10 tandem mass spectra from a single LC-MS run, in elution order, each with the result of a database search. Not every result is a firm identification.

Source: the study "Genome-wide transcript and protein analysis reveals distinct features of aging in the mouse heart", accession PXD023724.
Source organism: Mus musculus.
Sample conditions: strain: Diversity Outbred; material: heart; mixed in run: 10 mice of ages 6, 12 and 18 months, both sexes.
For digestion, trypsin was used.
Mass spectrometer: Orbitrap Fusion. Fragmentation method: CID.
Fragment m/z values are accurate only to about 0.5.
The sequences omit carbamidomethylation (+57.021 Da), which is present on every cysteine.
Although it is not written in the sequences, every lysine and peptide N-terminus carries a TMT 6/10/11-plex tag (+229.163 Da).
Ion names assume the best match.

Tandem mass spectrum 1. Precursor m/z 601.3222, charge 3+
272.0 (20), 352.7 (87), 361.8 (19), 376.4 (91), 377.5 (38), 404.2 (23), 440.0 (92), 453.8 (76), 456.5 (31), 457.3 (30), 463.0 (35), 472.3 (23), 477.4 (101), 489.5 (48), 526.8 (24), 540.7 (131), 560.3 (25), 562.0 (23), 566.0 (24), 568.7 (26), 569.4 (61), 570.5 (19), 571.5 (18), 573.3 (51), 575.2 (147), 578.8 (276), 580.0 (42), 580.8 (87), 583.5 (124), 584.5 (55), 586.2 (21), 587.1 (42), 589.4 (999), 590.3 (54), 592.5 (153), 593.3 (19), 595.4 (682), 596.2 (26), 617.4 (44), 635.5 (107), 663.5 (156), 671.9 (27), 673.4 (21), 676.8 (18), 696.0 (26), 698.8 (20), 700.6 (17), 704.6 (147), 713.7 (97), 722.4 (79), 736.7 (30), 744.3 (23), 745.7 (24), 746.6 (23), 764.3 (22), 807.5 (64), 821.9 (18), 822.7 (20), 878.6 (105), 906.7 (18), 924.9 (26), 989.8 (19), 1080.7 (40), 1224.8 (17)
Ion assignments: y1 = 376.4, b6^2 = 440.0, y7^2 = 463.0, y2 = 477.4, b8^2 = 540.7, precursor-H2O^3 = 595.4, y4 or b3 = 635.5, b11^2 = 663.5, y5-H2O = 704.6, b12^2 = 713.7, y5 = 722.4, b5 = 807.5, b6 = 878.6, b8 = 1080.7, b10 = 1224.8
Best match: YEITAAN(+0.98)SSGTTK (very likely, 95%)
Mods: deamidation on N7
Matched intensity: 38%
Measured neutral mass: 1800.945 Da

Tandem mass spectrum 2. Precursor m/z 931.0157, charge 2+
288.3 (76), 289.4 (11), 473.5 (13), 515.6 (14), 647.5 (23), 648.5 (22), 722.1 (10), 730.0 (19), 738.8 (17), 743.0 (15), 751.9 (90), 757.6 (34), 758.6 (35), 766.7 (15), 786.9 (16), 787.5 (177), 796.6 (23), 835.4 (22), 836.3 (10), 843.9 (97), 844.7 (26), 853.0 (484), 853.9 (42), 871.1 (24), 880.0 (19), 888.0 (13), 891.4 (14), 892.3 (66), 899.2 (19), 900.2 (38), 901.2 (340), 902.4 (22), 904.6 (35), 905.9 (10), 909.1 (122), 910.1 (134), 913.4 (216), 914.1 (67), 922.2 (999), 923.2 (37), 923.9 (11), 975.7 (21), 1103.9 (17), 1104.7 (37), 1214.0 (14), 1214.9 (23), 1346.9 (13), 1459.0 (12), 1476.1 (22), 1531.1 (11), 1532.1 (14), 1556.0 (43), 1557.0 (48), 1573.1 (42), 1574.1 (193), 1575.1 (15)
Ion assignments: y2 = 288.3, y5 = 647.5, y12^2 = 751.9, b4 = 757.6, b12^2 = 843.9, y7 = 904.6, b11-NH3 = 1556.0, b11-NH3 13C = 1557.0, b11 = 1573.1
Best match: ERLEAQTRPFDIR as its M+1 isotope (very likely, 95%); else ERLEAQ(+0.98)TRPFDIR (long shot, 5%)
The 1 Da shift has two readings: isotope or deamidation.
Mods: only the fixed ones
Matched intensity: 12%
Measured neutral mass: 1860.017 Da (M+1 peak)

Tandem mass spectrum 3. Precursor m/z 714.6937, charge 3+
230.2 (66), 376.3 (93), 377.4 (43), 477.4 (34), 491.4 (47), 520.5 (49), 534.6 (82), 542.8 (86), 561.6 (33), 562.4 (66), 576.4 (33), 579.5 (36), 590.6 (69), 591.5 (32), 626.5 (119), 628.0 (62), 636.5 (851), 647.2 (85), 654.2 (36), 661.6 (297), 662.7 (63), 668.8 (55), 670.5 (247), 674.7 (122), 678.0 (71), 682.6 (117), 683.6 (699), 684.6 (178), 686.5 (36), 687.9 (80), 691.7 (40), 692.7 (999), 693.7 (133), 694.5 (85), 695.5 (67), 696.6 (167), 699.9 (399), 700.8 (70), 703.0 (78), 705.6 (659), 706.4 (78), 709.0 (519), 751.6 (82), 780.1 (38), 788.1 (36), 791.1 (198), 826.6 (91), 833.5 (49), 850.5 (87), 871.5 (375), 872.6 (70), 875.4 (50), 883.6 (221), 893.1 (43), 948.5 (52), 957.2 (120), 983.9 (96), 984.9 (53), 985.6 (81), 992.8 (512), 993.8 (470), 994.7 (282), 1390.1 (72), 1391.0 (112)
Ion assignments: no ion series assigned
Best match: unassigned
Measured neutral mass: 2141.059 Da

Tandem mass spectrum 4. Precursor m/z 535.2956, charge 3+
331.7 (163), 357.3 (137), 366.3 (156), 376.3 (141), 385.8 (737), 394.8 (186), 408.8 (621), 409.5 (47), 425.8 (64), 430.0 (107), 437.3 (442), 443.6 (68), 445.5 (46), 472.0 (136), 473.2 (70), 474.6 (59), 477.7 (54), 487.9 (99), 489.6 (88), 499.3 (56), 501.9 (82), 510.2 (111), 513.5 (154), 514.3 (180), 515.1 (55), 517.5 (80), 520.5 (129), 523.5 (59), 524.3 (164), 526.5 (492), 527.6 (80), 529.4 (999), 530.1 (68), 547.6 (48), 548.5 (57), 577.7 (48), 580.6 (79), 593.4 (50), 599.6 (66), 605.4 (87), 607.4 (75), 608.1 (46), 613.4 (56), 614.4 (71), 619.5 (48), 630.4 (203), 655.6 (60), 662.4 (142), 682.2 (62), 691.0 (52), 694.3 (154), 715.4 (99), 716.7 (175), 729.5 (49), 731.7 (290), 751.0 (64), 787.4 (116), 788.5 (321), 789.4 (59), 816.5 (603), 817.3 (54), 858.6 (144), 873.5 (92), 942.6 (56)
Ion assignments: y5^2 = 331.7, b6-H2O^2 = 385.8, b6^2 = 394.8, y7^2 = 408.8, y8^2 = 437.3, b8^2 = 472.0, y9^2 = 487.9, b9^2 = 520.5, precursor-H2O^3 = 529.4, b4 = 630.4, y5 = 662.4, b12^2 = 715.4, b6 = 788.5, b6 13C = 789.4, y7 = 816.5, y7 13C = 817.3, y8 = 873.5, b8 = 942.6
Best match: SVTLTGPGPWGFR (likely, 80%)
Measured neutral mass: 1602.865 Da

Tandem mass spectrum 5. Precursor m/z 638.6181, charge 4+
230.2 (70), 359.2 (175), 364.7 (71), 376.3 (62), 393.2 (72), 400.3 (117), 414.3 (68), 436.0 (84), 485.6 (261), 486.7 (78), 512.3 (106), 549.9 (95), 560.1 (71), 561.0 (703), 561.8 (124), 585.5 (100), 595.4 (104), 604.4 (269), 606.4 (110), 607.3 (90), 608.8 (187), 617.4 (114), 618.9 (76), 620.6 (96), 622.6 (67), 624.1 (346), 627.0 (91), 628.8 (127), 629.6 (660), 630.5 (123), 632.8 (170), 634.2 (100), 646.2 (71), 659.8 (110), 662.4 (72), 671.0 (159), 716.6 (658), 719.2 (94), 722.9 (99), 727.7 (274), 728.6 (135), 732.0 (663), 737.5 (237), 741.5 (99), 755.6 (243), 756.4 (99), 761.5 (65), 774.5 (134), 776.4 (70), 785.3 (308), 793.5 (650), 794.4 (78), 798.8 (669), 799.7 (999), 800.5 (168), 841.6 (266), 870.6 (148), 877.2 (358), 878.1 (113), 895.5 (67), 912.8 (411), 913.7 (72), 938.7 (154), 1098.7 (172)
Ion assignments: y3 = 359.2, b2 = 414.3, y11^3 = 485.6, y8^2 = 561.0, y14^3 = 585.5, b10^2 = 606.4, b4 = 629.6, b4 13C = 630.5, y10^2 = 671.0, b12^2 = 716.6, y11^2 = 727.7, y19^3 = 737.5, y12^2 = 785.3, b6 = 799.7, y13^2 = 841.6, b7 = 870.6, y14^2 = 877.2, b13^2 = 895.5, y15^2 = 912.8, b9 = 1098.7
Best match: IASQVAALDLGYKPGVEAIR with a sodium ion in place of a proton (+21.982 Da) (unlocalised) (very likely, 90%)
Measured neutral mass: 2550.443 Da

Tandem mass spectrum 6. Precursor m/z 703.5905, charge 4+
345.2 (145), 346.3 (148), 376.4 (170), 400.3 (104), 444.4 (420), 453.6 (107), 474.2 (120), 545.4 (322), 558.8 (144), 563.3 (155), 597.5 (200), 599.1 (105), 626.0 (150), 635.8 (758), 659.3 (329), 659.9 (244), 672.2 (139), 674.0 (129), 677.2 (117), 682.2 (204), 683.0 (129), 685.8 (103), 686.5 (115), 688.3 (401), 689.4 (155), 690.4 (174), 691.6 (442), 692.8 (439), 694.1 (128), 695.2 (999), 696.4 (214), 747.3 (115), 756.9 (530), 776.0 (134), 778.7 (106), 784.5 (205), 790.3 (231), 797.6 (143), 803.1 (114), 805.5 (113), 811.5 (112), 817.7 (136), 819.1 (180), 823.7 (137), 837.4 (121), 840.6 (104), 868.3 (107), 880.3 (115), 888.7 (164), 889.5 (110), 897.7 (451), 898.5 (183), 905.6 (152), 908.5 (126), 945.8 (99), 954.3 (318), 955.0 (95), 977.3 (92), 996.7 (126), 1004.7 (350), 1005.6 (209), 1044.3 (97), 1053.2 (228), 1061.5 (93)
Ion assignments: y3 = 345.2, b2 = 400.3, y4 = 444.4, y5 = 545.4, b3 = 563.3, b4 = 691.6, y13^2 = 747.3, y7 = 837.4, y15^2 = 840.6, y16^2 = 897.7, b6 = 905.6, y8 = 908.5, y17^2 = 954.3, y18^2 = 1004.7, y9 = 1061.5
Best match: GLYQLTINSVTTDDDAEYTVVAR + a calcium ion in place of two protons (+37.947 Da) (site open) (very likely, 90%)
Measured neutral mass: 2810.333 Da

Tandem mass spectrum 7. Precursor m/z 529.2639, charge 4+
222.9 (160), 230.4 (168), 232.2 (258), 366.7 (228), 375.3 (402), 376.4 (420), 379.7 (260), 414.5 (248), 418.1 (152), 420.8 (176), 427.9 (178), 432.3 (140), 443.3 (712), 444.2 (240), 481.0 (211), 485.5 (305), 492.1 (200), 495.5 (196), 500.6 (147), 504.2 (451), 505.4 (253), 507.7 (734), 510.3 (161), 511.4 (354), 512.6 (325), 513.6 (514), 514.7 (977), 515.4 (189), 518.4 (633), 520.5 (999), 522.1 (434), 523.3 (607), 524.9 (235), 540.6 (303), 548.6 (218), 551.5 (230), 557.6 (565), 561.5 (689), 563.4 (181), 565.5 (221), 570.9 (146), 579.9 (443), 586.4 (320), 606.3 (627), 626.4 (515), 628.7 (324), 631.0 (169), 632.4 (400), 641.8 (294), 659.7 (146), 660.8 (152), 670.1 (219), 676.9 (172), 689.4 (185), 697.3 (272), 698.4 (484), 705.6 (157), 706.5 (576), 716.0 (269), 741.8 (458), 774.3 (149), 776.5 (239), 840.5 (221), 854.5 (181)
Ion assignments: y4^2 = 222.9, y2 = 232.2, b2 = 414.5, y8^2 = 427.9, y9^2 = 504.2, precursor-H2O^4 = 524.9, y5 = 557.6, b3 = 561.5, y11^2 = 626.4, b10^2 = 631.0, b4 = 632.4, y12^2 = 670.1, y13^2 = 698.4, y14^2 = 741.8, b6 = 776.5, y8 = 854.5
Best match: AIFASGSPFDPVTLPDGR, carrying a calcium ion in place of two protons (+37.947 Da) at an undetermined site (very likely, 90%)
Measured neutral mass: 2113.026 Da

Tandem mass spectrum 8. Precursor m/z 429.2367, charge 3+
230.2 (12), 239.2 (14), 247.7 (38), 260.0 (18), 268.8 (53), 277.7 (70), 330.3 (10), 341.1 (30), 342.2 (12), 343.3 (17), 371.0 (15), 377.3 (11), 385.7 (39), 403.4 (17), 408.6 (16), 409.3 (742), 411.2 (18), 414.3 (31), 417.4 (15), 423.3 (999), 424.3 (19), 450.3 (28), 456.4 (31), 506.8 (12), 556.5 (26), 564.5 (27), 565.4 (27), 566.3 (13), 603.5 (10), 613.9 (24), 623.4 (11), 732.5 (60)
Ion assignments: y4-H2O^2 = 268.8, y4^2 = 277.7, precursor-H2O^3 = 423.3, b5^2 = 450.3, b2 = 456.4, b7^2 = 556.5, b4 = 732.5
Best match: LLFEELVR with a calcium ion in place of two protons (+37.947 Da) (unlocalised) (long shot, 35%)
Measured neutral mass: 1284.688 Da

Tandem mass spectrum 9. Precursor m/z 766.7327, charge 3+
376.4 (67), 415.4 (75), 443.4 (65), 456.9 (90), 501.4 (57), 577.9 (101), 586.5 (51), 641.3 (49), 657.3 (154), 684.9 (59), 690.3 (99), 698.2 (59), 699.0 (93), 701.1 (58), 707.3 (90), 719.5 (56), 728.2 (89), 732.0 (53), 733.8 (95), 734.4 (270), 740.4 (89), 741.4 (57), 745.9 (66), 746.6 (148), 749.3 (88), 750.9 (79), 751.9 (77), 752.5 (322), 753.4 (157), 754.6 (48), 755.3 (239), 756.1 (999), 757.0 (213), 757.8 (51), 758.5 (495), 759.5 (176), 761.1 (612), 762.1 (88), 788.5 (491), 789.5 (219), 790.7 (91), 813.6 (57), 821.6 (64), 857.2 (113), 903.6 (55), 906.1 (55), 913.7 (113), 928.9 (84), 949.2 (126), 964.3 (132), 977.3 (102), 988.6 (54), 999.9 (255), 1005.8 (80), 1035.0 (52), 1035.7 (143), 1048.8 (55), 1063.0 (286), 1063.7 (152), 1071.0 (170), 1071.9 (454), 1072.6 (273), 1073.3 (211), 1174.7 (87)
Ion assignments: a3 = 415.4, b3 = 443.4, y5 = 586.5, y6 = 657.3, y13^2 = 684.9, b6-H2O = 740.4, b14^2 = 756.1, b6 = 758.5, b6 13C = 759.5, precursor-H2O^3 = 761.1, y7 = 788.5, y7 13C = 789.5, b15^2 = 821.6, b16^2 = 857.2, b17^2 = 913.7, y18^2 = 928.9, b18^2 = 949.2, y19^2 = 964.3, y20^2 = 999.9, b19^2 = 1005.8, b20^2 = 1063.0
Best match: AAASLDTAALSATDMALALNR, carrying a sodium ion in place of a proton (+21.982 Da) at an undetermined site (toss-up, 40%)
Measured neutral mass: 2297.176 Da

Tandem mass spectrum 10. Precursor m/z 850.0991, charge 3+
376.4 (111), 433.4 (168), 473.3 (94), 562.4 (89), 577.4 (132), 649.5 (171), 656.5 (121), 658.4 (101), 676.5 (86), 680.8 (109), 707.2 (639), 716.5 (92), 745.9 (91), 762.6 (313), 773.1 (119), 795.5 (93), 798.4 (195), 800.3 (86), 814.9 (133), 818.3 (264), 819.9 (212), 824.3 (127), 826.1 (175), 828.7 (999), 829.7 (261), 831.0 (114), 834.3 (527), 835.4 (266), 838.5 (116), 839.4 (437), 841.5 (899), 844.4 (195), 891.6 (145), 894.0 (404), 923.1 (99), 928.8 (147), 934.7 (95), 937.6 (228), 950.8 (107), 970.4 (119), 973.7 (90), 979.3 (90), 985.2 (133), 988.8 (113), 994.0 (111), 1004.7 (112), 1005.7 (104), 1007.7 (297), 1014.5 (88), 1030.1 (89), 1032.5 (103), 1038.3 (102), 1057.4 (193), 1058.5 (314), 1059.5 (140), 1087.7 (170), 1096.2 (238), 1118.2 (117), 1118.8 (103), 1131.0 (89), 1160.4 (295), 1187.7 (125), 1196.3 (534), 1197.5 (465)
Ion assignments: y1 = 376.4, y2 = 433.4, y3 = 562.4, b5 = 649.5, b12^2 = 716.5, y5 or b6 = 762.6, b13^2 = 773.1, precursor-H2O^3 = 844.4, y6 = 891.6, y14^2 or b15^2 = 894.0, b16^2 = 937.6, y15^2 = 950.8, y7 = 1004.7, y16^2 = 1032.5, b18^2 = 1058.5, y18^2 = 1096.2
Best match: GAGAYICGEETALIESIEGK with a sodium ion in place of a proton (+21.982 Da) (unlocalised) (very likely, 90%)
Measured neutral mass: 2547.275 Da